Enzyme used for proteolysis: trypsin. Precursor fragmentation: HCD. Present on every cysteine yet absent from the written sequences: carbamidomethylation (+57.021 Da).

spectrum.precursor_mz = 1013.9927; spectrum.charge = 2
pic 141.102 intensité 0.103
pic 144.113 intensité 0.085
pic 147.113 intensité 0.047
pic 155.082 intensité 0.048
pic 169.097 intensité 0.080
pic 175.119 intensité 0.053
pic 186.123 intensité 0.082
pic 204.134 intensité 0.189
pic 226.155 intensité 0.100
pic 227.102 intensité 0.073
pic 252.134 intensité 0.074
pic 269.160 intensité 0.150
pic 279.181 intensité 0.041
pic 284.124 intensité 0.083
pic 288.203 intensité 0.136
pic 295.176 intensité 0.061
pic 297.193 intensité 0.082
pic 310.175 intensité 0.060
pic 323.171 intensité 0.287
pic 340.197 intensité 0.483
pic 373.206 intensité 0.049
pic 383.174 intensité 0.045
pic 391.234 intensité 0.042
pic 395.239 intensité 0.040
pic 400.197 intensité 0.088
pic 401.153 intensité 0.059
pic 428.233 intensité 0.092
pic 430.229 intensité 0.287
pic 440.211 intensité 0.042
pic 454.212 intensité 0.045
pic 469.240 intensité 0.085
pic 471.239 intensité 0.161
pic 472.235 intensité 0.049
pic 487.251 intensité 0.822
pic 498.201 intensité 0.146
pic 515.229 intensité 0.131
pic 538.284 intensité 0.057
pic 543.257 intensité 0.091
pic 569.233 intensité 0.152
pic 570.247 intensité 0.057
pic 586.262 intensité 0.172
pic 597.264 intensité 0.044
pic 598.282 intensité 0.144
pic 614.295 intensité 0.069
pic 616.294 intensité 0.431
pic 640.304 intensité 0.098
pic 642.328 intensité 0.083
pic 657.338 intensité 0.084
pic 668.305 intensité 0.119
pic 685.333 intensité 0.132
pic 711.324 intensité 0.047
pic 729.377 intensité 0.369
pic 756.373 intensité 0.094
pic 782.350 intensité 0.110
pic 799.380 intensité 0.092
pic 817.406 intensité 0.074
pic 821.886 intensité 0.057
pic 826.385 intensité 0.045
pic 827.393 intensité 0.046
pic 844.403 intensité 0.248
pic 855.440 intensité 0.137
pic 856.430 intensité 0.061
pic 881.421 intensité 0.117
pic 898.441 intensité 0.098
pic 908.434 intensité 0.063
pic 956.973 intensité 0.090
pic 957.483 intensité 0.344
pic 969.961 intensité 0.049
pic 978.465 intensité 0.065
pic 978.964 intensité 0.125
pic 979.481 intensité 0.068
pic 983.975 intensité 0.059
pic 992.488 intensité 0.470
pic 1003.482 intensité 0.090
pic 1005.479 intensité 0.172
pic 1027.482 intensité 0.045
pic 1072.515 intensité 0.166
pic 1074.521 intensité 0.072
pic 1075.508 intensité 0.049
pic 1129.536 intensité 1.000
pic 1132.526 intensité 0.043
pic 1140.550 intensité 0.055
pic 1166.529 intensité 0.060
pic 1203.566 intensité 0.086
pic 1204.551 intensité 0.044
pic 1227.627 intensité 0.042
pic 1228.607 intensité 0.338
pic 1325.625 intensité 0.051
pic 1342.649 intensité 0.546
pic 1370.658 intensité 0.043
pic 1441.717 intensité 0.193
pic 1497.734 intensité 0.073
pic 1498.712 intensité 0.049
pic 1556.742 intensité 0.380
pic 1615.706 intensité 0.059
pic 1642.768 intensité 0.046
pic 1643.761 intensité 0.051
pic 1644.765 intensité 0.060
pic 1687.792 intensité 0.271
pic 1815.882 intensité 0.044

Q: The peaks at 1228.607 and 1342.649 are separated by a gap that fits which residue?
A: Here the gap is 114.042, a match for asparagine (N) with its residue mass of 114.043.

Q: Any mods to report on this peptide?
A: Yes. Reportable: carbamylation on the N-terminus.

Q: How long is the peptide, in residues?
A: It has 19 residues.

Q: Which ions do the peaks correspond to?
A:
147.113: y1
204.134: y2
430.229: y4
487.251: y5
616.294: y6
729.377: y7
844.403: y8
957.483: y9
1072.515: y10
1129.536: y11
1228.607: y12
1342.649: y13
1441.717: y14
1556.742: y15
1687.792: y16
1815.882: y17
908.434: y17(2+)
956.973: y18(2+)
340.197: b3
471.239: b4
586.262: b5
685.333: b6
799.380: b7
898.441: b8
186.123: y2-H2O
469.240: y5-H2O
598.282: y6-H2O
1325.625: y13-NH3
323.171: b3-NH3
454.212: b4-NH3
569.233: b5-NH3
668.305: b6-NH3
782.350: b7-NH3
881.421: b8-NH3
657.338: a6
1005.479: p-NH3(2+)
155.082: int. GP
226.155: int. PK
227.102: int. PE
284.124: int. EGP

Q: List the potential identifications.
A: (+43.01)-APKMDVNVGDIDIEGPEGK [98%]

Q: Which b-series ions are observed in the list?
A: b3, b4, b5, b6, b7 and b8.